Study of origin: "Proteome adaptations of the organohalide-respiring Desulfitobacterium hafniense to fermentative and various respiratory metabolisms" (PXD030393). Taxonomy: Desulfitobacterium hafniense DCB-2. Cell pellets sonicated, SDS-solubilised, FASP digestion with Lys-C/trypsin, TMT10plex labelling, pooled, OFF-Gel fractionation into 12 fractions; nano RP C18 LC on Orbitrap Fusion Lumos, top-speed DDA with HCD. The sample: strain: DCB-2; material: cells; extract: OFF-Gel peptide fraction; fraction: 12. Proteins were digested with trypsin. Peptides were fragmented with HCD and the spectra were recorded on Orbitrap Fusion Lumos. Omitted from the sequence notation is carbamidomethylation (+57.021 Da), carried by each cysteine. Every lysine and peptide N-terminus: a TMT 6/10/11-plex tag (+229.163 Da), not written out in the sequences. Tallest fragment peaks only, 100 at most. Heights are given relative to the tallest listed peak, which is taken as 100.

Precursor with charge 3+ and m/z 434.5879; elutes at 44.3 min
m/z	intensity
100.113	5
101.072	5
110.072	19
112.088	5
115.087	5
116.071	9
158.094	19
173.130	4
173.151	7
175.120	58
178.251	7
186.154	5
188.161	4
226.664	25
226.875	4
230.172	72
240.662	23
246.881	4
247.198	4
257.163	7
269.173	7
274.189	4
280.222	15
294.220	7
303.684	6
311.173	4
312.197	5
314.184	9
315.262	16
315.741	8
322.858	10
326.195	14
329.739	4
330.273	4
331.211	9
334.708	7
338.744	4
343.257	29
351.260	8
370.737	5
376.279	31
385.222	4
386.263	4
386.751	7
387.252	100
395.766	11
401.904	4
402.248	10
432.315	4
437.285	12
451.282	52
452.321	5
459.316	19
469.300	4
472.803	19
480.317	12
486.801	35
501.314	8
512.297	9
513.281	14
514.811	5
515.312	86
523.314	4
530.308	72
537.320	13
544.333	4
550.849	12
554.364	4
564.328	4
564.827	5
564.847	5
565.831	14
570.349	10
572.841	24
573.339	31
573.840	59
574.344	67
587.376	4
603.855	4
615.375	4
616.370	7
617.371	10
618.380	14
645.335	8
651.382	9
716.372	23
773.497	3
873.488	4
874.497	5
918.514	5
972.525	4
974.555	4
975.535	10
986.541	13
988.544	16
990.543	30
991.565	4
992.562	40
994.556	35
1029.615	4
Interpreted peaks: 376.279 -> y1 +K | 523.314 -> y2 +M[+15.9949] | 343.257 -> b1 +I | 480.317 -> b2 +H | 240.662 -> b2^2 | 269.173 -> b3^2 +G | 651.382 -> b4 +N | 326.195 -> b4^2 | 459.316 -> y2-CH4SO | 587.376 -> y3-CH4SO | 315.262 -> a1 | 452.321 -> a2 | 101.072 -> imm Q | 110.072 -> imm H | 230.172 -> whole tag
Peptide: IHGNQM[+15.9949]K 65%